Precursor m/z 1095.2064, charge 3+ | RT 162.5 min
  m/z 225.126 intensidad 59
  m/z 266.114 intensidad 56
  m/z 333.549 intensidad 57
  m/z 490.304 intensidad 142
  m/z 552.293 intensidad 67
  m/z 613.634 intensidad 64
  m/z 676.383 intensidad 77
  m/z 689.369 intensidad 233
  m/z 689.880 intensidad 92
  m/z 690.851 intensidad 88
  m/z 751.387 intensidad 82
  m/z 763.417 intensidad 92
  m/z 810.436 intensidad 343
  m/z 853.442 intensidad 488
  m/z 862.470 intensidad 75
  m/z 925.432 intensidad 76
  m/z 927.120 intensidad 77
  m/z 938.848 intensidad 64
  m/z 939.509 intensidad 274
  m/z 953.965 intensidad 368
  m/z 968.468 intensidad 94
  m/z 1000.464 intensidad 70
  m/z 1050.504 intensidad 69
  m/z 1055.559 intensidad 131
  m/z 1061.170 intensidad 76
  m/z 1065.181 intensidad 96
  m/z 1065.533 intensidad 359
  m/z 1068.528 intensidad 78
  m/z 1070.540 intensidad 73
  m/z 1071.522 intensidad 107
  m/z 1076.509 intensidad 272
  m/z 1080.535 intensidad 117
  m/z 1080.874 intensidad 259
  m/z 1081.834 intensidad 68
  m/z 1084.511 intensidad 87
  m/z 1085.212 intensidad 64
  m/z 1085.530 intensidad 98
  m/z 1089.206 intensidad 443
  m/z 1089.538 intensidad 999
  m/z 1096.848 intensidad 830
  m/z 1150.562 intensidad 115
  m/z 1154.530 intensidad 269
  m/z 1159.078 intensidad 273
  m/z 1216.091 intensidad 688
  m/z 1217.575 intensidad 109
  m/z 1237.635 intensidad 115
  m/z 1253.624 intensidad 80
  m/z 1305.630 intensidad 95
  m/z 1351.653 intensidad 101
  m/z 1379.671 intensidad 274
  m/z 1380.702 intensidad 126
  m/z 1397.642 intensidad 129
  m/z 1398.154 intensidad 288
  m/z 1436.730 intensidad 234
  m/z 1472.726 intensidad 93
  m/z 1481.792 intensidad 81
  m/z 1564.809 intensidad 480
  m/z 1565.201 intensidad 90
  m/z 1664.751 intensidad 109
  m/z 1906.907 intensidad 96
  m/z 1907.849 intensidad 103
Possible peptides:
1. RALSSQHQARIEIESFFEGEDFSETLTR (0.60)
2. something else (0.40)
Ion assignments: 490.304 = y_4, 853.442 = y_7, 968.468 = y_8, 1154.530 = y_10, 1664.751 = y_14, 1906.907 = y_16, 689.369 = b_12(2+), 810.436 = b_14(2+), 1065.533 = b_18(2+), 1216.091 = b_21(2+), 1397.642 = b_24(2+), 1085.530 = b_19-17(2+), 1089.206 = p-18(3+), 1089.538 = p-17(3+), 1398.154 = b_24(2+)+i

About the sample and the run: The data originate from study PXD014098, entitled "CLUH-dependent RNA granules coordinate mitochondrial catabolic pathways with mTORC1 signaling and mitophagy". This sample is of Mus musculus origin. Sample conditions: material: primary hepatocytes; genotype: liver-specific Cluh knockout. Cleavage enzyme: trypsin. Setup: Q Exactive, HCD.